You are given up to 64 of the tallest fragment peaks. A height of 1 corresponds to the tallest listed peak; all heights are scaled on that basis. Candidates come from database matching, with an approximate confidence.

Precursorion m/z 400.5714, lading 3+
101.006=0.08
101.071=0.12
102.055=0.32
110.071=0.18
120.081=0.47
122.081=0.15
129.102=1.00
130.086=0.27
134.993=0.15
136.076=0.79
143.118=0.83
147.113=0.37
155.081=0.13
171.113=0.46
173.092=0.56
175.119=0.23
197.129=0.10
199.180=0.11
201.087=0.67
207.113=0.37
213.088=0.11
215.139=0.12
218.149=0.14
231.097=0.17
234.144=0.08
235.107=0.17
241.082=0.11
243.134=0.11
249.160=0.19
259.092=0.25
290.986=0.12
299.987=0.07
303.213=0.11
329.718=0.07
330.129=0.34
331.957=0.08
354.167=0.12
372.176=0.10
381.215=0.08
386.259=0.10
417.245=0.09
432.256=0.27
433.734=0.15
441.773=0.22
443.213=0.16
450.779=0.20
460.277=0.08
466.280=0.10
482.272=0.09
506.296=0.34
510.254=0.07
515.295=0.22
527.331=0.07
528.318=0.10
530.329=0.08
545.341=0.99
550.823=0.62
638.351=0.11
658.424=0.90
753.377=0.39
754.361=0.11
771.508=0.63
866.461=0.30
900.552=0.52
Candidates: {"VAEELILREK": 0.99}
Modifications: none
Elemental formula: C53H94N14O17
Calculated monoisotopic mass: 1198.6921 Da
Intensity explained: 67%
Organism: Homo sapiens
Residues whose order the peaks leave open: R8-E9
Peaks accounted for: 102.055 is imm E, 129.102 is y1-H2O, 130.086 is y1-NH3, 143.118 is a2, 147.113 is y1, 171.113 is b2, 173.092 is internal-AE-CO, 201.087 is internal-AE, 215.139 is internal-EL-CO, 231.097 is internal-EE-CO, 241.082 is internal-EE-H2O, 243.134 is internal-EL, 259.092 is internal-EE, 329.718 is y5++, 330.129 is internal-AEE, 354.167 is internal-EEL-H2O, 372.176 is internal-EEL, 386.259 is y6++, 432.256 is y3, 441.773 is y7-H2O++, 443.213 is internal-AEEL, 450.779 is y7++, 506.296 is y8-H2O++, 515.295 is y8++, 527.331 is y4-H2O, 528.318 is y4-NH3, 545.341 is y4, 550.823 is y9++, 658.424 is y5, 771.508 is y6, 900.552 is y7

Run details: This sample is of Homo sapiens origin. Recorded for this sample: run type: fraction series; material: ureter tissue; clinical group: healthy; extract: whole tissue protein extract, OFFGel isoelectric focusing prefractionation, tryptic digest; method: Q Exactive, 120 min reversed-phase gradient, DDA; fraction: OFFGel fraction 3. The protein sample was treated with trypsin for digestion. Peptides were fragmented with HCD.